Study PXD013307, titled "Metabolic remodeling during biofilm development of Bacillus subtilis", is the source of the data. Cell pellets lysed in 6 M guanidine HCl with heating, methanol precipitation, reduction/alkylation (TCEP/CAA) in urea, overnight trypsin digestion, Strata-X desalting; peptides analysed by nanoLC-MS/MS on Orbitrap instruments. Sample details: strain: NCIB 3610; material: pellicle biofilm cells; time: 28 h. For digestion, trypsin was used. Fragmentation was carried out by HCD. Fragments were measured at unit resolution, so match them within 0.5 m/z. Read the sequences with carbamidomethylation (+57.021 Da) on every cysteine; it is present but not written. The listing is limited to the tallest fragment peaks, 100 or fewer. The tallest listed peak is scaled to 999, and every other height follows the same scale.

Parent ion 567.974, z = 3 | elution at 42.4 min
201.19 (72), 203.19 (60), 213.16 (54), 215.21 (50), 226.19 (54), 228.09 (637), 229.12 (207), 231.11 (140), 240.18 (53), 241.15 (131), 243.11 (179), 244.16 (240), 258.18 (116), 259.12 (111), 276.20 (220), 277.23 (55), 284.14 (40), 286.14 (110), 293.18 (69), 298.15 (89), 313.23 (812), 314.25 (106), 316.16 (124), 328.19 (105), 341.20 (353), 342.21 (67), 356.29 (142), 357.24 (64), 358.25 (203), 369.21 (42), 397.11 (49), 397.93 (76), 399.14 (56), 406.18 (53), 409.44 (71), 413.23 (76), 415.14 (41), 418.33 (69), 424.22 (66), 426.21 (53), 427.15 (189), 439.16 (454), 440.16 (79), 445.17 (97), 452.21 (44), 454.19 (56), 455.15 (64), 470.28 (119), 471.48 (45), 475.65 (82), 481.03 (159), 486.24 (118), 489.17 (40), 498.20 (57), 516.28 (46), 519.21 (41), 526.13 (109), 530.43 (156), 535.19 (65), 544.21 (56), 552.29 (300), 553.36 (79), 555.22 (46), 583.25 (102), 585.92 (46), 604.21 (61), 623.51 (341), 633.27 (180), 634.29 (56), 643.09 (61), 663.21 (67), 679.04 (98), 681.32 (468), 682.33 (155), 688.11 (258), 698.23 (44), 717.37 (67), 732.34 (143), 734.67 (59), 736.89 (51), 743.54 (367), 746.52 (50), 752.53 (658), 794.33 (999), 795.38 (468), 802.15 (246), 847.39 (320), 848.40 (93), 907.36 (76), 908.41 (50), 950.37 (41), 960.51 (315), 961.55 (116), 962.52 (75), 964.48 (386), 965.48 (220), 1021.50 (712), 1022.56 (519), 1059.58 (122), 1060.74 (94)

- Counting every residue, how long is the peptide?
  15 amino acid residues.

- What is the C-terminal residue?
  That is lysine (K).

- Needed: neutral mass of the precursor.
  Using (m/z − 1.00728) × 3, the mass is 1700.900 Da.

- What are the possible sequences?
  * VVEEGEVLDVFKNPK [0.99]

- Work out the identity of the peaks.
  244.16 = y2+, 328.19 = b3+, 358.25 = y3+, 424.22 = y7++, 439.16 = b4-H2O+, 440.16 = b4-H2O+ M+1, 481.03 = y8++, 486.24 = y4+, 530.43 = y9++, 623.51 = y11++, 633.27 = y5+, 634.29 = y5+ M+1, 688.11 = y12++, 732.34 = y6+, 752.53 = y13++, 802.15 = y14++, 847.39 = y7+, 848.40 = y7+ M+1, 960.51 = y8+, 961.55 = y8+ M+1, 1059.58 = y9+, 1060.74 = y9+ M+1

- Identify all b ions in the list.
  b3.

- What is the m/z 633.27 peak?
  The peak at m/z 633.27 is assigned to y5+, which represents the last 5 residues (FKNPK), charge 1+.

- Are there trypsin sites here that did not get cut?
  missed=1; after K12.